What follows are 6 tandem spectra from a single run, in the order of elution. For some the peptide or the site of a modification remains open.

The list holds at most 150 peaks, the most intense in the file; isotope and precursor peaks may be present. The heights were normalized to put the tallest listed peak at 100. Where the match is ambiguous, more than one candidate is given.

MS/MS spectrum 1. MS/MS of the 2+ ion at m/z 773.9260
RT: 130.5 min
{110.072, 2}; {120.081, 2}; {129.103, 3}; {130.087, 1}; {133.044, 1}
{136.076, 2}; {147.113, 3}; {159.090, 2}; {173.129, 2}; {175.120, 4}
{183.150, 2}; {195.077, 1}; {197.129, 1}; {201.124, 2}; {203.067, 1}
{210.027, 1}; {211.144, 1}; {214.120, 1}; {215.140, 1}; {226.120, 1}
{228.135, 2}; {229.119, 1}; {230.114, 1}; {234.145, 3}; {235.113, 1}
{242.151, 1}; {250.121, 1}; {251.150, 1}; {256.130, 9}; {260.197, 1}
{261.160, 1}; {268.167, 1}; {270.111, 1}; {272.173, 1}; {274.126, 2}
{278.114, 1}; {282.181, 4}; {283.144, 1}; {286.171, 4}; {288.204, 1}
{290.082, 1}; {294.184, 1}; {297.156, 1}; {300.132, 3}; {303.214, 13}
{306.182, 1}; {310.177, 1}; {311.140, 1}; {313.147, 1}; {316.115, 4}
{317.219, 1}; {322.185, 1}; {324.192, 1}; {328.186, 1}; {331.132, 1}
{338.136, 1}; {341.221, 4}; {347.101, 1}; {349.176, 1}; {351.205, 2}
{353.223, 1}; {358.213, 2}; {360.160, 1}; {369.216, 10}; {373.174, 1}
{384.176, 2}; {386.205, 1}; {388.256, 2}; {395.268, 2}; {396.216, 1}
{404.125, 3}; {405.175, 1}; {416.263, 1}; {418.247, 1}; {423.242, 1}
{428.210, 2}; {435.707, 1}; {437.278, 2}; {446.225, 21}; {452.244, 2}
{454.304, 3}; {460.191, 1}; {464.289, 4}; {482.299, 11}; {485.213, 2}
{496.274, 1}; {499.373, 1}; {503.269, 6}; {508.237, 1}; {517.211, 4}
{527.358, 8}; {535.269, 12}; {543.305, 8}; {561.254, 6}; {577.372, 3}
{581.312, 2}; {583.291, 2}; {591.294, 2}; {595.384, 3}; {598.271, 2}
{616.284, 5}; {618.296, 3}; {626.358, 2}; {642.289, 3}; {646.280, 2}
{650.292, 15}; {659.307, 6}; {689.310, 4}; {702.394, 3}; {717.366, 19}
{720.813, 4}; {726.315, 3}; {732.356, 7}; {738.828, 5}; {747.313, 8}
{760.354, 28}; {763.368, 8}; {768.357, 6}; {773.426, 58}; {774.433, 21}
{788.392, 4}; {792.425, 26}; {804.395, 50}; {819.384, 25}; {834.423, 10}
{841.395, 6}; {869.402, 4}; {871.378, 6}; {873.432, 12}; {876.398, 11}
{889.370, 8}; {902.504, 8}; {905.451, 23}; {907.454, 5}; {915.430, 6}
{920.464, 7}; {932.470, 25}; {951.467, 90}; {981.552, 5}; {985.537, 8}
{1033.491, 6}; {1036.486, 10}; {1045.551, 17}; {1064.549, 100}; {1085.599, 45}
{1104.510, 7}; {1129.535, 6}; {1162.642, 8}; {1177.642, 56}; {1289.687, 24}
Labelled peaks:
ion	m/z
y1	175.120
y2	303.214
y8	717.366
y9	804.395
y10	951.467
y11	1064.549
y12	1177.642
b3	256.130
b4	369.216
b5	482.299
b6	595.384
b4-18	351.205
b5-18	464.289
b6-18	577.372
a3	228.135
a4	341.221
a5	454.304
parent^2+	773.426
internal PAL	282.181
internal PALL	395.268
imm F	120.081
Peptide candidates: {"SPALLLFSGGGAGDKR at M+1": "99%"}
Calculated mass: 1544.8311 Da | Explained intensity: 41% | Taxon: Toxoplasma gondii

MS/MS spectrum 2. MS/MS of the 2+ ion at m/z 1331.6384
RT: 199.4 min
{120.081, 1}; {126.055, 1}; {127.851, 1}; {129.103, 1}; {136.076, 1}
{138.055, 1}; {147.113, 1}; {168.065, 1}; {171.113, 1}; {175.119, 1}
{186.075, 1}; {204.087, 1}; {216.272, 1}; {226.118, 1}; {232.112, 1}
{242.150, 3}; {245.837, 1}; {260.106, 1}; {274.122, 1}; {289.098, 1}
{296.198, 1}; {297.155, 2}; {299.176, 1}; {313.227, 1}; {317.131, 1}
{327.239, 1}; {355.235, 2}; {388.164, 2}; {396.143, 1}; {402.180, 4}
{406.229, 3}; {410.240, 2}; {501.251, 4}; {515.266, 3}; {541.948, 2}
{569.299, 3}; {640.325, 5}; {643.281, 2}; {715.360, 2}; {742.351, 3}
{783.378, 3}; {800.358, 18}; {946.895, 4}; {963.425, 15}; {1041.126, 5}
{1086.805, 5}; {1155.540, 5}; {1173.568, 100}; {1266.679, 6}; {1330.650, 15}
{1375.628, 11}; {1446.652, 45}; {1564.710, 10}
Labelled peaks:
ion	m/z
y1	147.113
y4	406.229
y5	569.299
y6	640.325
y7	800.358
y8	963.425
y10	1173.568
y12	1375.628
y13	1446.652
b3	242.150
b4	355.235
b5	515.266
y1-18	129.103
y10-18	1155.540
a4	327.239
internal C(+57.02)V-28	232.112
internal C(+57.02)V	260.106
internal IC(+57.02)	274.122
internal C(+57.02)VG	317.131
imm Y	136.076
Peptide candidates: {"GAIIC(+57.02)VGSGASEIASDPLYC(+57.02)AYSATK at M+1": "90%"}
Calculated mass: 2660.2462 Da | Explained intensity: 74% | Taxon: Toxoplasma gondii

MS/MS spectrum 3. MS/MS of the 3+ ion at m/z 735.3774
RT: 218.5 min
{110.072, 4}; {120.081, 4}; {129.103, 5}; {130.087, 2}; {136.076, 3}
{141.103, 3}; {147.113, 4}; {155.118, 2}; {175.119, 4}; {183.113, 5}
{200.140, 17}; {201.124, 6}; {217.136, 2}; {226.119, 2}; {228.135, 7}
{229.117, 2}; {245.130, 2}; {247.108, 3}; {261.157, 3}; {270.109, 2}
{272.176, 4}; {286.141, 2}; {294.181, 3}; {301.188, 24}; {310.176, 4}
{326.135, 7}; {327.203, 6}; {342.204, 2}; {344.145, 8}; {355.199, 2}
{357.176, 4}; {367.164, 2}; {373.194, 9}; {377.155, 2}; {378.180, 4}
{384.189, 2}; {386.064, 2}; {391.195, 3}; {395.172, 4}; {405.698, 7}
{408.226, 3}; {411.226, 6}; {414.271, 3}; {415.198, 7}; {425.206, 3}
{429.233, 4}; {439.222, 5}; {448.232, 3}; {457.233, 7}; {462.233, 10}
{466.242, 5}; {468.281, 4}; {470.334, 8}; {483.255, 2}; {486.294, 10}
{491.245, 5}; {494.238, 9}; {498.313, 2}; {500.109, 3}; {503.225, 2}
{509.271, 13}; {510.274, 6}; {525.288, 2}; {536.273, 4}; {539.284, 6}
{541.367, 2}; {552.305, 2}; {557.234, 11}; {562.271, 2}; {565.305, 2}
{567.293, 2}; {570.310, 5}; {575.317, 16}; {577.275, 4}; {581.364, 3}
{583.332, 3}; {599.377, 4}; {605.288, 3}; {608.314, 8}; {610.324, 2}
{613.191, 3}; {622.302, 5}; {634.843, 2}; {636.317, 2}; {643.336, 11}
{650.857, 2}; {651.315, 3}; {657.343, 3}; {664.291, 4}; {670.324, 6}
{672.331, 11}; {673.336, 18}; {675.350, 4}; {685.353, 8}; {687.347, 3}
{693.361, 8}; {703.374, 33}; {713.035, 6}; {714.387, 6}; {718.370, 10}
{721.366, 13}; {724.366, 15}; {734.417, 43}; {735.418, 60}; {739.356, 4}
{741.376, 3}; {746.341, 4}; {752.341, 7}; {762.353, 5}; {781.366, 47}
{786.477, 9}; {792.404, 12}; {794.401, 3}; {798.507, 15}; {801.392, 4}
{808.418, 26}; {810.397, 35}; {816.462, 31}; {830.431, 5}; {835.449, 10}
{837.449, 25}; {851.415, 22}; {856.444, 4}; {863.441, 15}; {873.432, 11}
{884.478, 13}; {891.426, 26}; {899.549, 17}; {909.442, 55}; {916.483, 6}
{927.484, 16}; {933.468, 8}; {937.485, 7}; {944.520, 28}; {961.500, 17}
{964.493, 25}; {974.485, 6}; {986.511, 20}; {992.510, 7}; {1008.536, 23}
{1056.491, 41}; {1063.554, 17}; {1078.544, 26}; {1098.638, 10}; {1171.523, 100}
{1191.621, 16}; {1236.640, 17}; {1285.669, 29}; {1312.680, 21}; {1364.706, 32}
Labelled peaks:
ion	m/z
y1	175.119
y3	391.195
y4	462.233
y5	575.317
y6	703.374
y7	816.462
y8	944.520
y11^2+	608.314
y12	1312.680
b6	503.225
b9	891.426
y6-18	685.353
y8-17	927.484
b9-18	873.432
a9	863.441
imm F	120.081
imm Y	136.076
Peptide candidates: {"AGGGYPFQLPDGVQIQIASER at M+1": "90%"}
Calculated mass: 2202.1069 Da | Explained intensity: 15% | Taxon: Toxoplasma gondii

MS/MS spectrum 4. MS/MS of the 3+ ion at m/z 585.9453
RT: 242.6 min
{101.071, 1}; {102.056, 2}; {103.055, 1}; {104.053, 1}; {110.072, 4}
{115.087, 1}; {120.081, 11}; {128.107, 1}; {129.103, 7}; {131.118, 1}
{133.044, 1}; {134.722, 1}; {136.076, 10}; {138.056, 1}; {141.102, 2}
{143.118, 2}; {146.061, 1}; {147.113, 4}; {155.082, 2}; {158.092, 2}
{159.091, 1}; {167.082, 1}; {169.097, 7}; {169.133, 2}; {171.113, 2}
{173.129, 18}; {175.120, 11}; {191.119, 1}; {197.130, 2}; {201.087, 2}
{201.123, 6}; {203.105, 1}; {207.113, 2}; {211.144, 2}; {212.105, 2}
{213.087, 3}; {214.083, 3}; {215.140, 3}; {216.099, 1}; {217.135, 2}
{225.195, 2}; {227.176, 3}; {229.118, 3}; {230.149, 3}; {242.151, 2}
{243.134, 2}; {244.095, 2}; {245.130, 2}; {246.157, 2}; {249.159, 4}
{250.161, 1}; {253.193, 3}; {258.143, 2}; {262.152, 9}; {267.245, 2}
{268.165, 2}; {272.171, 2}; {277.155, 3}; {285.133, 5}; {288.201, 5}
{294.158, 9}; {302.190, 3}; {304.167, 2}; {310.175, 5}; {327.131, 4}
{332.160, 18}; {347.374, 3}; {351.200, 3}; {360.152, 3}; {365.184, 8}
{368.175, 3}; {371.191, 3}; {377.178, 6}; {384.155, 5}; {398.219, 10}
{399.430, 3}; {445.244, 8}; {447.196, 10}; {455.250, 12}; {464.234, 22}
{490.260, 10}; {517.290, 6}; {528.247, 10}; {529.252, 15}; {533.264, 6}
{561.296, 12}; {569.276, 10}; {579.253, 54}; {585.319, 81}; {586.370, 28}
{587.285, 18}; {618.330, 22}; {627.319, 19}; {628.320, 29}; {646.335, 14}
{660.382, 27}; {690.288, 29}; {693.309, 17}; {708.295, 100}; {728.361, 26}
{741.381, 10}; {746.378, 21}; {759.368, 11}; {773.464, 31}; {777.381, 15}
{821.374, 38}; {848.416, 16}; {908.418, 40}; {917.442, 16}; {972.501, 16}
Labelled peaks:
ion	m/z
y1	175.120
y2	246.157
y3	464.234
y4	579.253
y5	708.295
y6	821.374
y7	908.418
b3	398.219
b5	646.335
b6	777.381
b7	848.416
y1-17	158.092
y3-17	447.196
y5-18	690.288
b5-18	628.320
b6-18	759.368
b8-18	917.442
internal SL-28	173.129
internal SL	201.123
internal LE-28	215.140
internal LE	243.134
imm E	102.056
imm M	104.053
imm H	110.072
imm F	120.081
imm W	159.091
Peptide candidates: {"LFHFTMASLEDW(+31.99)AR": "90%"}
Calculated mass: 1754.8086 Da | Precursor error: +3.1 ppm | Explained intensity: 44% | Taxon: Toxoplasma gondii

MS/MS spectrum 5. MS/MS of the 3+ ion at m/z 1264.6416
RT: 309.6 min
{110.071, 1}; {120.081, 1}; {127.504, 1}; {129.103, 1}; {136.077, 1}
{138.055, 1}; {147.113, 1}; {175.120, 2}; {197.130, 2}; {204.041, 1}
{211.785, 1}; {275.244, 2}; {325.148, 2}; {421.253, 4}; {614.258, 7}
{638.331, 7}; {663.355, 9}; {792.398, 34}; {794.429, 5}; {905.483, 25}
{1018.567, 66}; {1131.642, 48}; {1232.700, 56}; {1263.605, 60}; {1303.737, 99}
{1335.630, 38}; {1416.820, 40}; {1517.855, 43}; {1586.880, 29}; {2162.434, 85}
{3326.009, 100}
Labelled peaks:
ion	m/z
y1	175.120
y3	421.253
y5	663.355
y6	792.398
y7	905.483
y8	1018.567
y9	1131.642
y10	1232.700
y11	1303.737
y12	1416.820
y13	1517.855
internal PV	197.130
imm F	120.081
Peptide candidates: {"GKPVTVFAEDPSAENDGEDNAQTLATLLIENQFVR at M+3": "75%", "GKPVTVFAEDPSAENDGEDN(+0.98)AQTLATLLIENQFVR at M+2": "5%", "GKPVTVFAEDPSAEN(+0.98)DGEDNAQTLATLLIENQFVR at M+2": "5%"}
A deamidated peptide is hard to tell from a heavier isotope of the unmodified one.
Taxon: Toxoplasma gondii

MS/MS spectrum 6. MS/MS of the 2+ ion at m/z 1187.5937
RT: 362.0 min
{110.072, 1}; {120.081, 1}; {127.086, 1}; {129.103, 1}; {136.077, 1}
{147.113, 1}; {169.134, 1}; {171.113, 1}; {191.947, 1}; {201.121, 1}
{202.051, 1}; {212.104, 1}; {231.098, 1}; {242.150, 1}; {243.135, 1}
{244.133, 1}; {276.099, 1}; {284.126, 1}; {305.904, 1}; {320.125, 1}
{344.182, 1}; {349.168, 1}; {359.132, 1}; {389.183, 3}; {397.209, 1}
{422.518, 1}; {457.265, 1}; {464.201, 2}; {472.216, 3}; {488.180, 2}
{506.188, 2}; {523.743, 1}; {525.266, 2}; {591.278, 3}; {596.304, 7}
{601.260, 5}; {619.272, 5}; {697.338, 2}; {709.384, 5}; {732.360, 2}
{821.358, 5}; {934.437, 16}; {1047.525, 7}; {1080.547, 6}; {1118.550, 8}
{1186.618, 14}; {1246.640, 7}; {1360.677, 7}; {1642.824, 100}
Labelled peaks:
ion	m/z
y1	147.113
y3	349.168
y4	464.201
y7	821.358
y8	934.437
y9	1047.525
y10	1118.550
y15	1642.824
b2	171.113
b3	389.183
b5	619.272
b6	732.360
y1-18	129.103
y2-18	244.133
b4-18	472.216
b5-18	601.260
a5	591.278
internal TE	231.098
internal LQ	242.150
internal EI	243.135
internal GW(+31.99)	276.099
internal PAD	284.126
internal W(+31.99)T	320.125
internal TEI	344.182
internal IPAD	397.209
internal GW(+31.99)TE	506.188
internal PADLQ	525.266
internal PADLQA	596.304
Peptide candidates: {"LGW(+31.99)TEIPADLQAIIEEVDSDK": "40%"}

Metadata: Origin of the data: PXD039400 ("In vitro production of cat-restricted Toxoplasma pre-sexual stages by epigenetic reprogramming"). The study covers Homo sapiens and Toxoplasma gondii RH. Experimental condition: strain: RH AP2XII-1 mAID / AP2XI-2 mAID; material: infected human foreskin fibroblast cells; genotype: AP2XII-1 and AP2XI-2 conditional double knockdown (auxin-inducible degron); treatment: indole-3-acetic acid (AP2 depletion); time: 48 h; medium: DMEM with 10% fetal bovine serum. The peptides come from proteins digested with trypsin. Data were collected on Q Exactive HF.